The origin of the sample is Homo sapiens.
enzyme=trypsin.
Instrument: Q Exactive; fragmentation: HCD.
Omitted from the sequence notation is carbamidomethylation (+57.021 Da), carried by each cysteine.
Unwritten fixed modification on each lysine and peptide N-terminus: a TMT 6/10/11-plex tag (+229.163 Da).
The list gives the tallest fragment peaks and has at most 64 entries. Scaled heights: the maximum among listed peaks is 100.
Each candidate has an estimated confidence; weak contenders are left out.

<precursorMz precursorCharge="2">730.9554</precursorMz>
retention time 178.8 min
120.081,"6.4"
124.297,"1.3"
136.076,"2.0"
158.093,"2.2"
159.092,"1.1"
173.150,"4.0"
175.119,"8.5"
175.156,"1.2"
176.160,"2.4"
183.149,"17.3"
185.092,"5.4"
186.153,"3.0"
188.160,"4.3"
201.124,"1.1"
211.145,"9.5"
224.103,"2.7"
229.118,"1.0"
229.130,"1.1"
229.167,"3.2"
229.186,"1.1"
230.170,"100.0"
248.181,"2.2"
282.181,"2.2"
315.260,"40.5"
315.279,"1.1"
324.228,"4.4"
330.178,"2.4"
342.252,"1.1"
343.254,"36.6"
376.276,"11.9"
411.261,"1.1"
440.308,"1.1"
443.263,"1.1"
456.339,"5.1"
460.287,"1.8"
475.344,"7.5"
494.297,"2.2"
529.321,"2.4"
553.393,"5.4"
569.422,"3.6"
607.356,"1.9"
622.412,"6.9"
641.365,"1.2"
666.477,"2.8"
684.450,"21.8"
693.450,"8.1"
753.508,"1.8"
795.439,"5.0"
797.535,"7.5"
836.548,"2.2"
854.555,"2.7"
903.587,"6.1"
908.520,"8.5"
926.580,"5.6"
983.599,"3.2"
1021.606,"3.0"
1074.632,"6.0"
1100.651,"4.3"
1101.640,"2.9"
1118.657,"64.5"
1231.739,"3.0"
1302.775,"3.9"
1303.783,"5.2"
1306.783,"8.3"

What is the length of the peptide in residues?
A total of 11 residues.

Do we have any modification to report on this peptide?
No.

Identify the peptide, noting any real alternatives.
IPILSTFLTAR
Est. probability: 99%

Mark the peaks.
| m/z | ion |
|---|---|
| 230.17 | whole tag |
| 1118.66 | y10 |
| 315.26 | a1 |
| 343.25 | b1 |
| 183.15 | int(PI-CO) |
| 211.15 | int(PI) |
| 175.12 | y1 |
| 908.52 | y8 |
| 120.08 | F immonium |
| 553.39 | b3 |
| 795.44 | y7 |
| 324.23 | int(PIL) |
| 1100.65 | y10-H2O |
| 1021.61 | y9 |
| 1101.64 | y10-NH3 |
| 666.48 | b4 |
| 854.56 | b6 |
| 330.18 | y3-NH3 |
| 158.09 | y1-NH3 |
| 836.55 | b6-H2O |
| 607.36 | y5 |
| 753.51 | b5 |
| 460.29 | y4 |
| 201.12 | int(LS) |
| 440.31 | b2 |
| 229.13 | y2-NH3 |
| 411.26 | int(PILS) |
| 443.26 | y4-NH3 |